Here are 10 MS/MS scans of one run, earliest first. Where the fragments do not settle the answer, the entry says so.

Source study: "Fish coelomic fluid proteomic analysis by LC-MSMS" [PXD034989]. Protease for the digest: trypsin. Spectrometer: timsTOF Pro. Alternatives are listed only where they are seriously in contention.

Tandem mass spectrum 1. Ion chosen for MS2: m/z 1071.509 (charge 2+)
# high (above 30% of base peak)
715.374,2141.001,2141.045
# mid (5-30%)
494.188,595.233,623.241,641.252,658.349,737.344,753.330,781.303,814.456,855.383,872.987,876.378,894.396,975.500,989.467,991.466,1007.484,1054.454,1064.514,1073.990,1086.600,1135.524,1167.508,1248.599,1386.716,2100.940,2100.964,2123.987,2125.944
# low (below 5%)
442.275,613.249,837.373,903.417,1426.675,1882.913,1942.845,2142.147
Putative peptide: TDTYNWLLC[+57.0215]PTGETLTEK 90%
Molecular formula: C94H144N22O33S
Peak annotations:
975.500 y9
1135.524 y10
1248.599 y11
595.233 b5
781.303 b6
894.396 b7
1007.484 b8
1167.508 b9
876.378 b7-H2O
989.467 b8-H2O

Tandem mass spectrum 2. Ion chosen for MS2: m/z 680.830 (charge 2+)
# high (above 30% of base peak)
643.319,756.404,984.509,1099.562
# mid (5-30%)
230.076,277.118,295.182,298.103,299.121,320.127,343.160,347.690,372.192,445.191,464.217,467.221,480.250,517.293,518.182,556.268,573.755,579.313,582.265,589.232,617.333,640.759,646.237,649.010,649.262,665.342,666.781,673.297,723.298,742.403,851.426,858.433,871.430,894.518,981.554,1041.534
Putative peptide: DFGGLDIYGTFR 99%
Molecular formula: C63H89N15O19
Protein: Ig-like domain-containing protein (GSONMT00049516001, A0A060XYF3)
Peak annotations:
480.250 y4
643.319 y5
756.404 y6
871.430 y7
984.509 y8
1041.534 y9
320.127 b3
343.160 int GGLD

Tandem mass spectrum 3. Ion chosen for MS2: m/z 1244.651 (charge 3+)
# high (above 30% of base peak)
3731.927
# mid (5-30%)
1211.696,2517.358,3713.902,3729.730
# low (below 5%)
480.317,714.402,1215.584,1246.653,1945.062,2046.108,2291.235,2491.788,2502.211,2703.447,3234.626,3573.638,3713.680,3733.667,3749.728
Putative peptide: AIITVTDSNDNAPQFVTPSYTVSVPENKVDALVVK 60%
Peak annotations:
1211.696 y11
1945.062 y18
2046.108 y19
2517.358 y23
3234.626 y30
714.402 b7
1215.584 b12
480.317 b5-H2O
3731.927 precursor

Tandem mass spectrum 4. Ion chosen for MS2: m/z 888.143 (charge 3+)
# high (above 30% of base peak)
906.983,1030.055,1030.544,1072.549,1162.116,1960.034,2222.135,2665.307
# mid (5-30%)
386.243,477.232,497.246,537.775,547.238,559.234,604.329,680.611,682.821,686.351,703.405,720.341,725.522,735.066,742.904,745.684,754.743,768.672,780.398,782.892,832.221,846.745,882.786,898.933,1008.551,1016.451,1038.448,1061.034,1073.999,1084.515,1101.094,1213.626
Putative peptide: LLDVYVFGVGDNVNKNELNLIASR 60%
Peak annotations:
742.904 y13++
906.983 y17++
1960.034 y18
1030.055 y19++
2222.135 y20
604.329 b5
703.405 b6
477.232 int DVYV

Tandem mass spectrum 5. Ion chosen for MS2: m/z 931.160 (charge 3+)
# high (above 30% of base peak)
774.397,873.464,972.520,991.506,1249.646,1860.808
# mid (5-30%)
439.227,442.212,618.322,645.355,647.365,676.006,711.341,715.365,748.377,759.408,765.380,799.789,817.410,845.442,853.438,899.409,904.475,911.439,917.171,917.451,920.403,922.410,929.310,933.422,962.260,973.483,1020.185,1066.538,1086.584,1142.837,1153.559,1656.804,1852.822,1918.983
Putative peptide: VITLDTNFSPVNQLYNVVELEDIR 90%
Molecular formula: C125H199N31O41
Protein: Alpha-2-macroglobulin-like (LOC118936592, A0A8C7WD40)
Peak annotations:
645.355 y5
774.397 y6
873.464 y7
1086.584 y9
1249.646 y10
904.475 b8
991.506 b9
1918.983 b17
1066.538 y18-NH3++
439.227 int PVNQ

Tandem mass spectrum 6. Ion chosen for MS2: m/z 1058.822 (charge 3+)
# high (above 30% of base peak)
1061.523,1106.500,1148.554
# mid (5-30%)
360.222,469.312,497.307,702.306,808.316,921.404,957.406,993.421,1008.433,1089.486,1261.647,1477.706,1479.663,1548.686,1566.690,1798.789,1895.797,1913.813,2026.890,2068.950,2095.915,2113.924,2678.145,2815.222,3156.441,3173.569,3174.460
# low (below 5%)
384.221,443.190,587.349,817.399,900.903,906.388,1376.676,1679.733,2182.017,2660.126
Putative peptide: M[+15.9949]SLSSPVFVPSGDDMTEVMISSTPMEDIR 35%; or MSLSSPVFVPSGDDM[+15.9949]TEVMISSTPMEDIR 20%; or MSLSSPVFVPSGDDMTEVM[+15.9949]ISSTPMEDIR 5%
Peak annotations under the best match:
2113.924 y19
1061.523 b10
1148.554 b11
1566.690 b15
2026.890 b19
2095.915 y19-H2O
1548.686 b15-H2O
3174.460 precursor

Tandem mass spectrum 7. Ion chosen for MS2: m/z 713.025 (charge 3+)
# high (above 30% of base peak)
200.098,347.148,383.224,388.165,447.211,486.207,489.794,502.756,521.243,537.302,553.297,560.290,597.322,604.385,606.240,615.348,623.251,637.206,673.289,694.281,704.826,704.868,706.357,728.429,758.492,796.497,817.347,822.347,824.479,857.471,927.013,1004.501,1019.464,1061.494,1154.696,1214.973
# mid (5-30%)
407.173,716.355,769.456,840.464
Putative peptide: ASFEGMAQVIVM[+15.9949]ELGSNPLK 90%
Molecular formula: C93H153N23O30S2
Peak annotations:
615.348 y6
728.429 y7
857.471 y8
1004.501 y9
502.756 y9++
623.251 b6
694.281 b7
822.347 b8
388.165 int GMAQ

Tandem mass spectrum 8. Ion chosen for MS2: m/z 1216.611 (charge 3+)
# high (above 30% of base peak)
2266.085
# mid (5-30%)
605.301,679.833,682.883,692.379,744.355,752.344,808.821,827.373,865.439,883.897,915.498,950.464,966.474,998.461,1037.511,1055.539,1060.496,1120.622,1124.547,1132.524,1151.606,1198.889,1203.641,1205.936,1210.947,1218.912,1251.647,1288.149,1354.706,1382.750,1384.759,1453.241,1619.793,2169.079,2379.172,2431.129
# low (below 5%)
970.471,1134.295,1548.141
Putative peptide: LDVGSNSAPTLTILPPSSEELSSTTIATLM[+15.9949]C[+57.0215]LANK 90%
Molecular formula: C155H263N39O57S2
Peak annotations:
605.301 y5
752.344 y6
865.439 y7
966.474 y8
1037.511 y9
1251.647 y11
2169.079 y20
2266.085 y21
2379.172 y22
744.355 b8
1055.539 b11
1382.750 b14
1124.547 y21-H2O++
1288.149 y24-H2O++
1210.947 precursor-NH3+++

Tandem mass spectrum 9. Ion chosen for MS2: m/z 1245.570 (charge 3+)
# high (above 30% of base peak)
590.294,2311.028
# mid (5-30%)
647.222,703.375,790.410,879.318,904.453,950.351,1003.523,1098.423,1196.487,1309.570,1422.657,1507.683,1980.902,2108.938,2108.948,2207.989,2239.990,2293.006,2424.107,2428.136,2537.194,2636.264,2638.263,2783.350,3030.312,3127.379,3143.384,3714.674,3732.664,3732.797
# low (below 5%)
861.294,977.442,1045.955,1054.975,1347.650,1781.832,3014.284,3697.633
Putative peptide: GSDNDASMTAFVLIAMQEASSMC[+57.0215]AQSVNSLPGSMVK 60%
Peak annotations:
2638.263 y25
647.222 b7
879.318 b9
950.351 b10
1196.487 b12
1309.570 b13
1422.657 b14
861.294 b9-H2O
2108.938 b21-H2O

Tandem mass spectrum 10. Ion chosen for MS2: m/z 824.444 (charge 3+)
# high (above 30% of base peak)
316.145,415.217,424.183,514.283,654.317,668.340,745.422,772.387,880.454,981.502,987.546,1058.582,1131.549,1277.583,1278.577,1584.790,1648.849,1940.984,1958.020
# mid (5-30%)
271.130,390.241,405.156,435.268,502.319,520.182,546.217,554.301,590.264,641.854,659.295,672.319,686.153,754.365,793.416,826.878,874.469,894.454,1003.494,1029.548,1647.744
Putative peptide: SDLVVPDEGFLLQALEGWIIEK 90%
Molecular formula: C115H179N25O35
Peak annotations:
502.319 y4
745.422 y6
874.469 y7
987.546 y8
1058.582 y9
1958.020 y17
316.145 b3
415.217 b4
514.283 b5
641.854 y11-NH3++
1940.984 y17-NH3
546.217 int PDEGF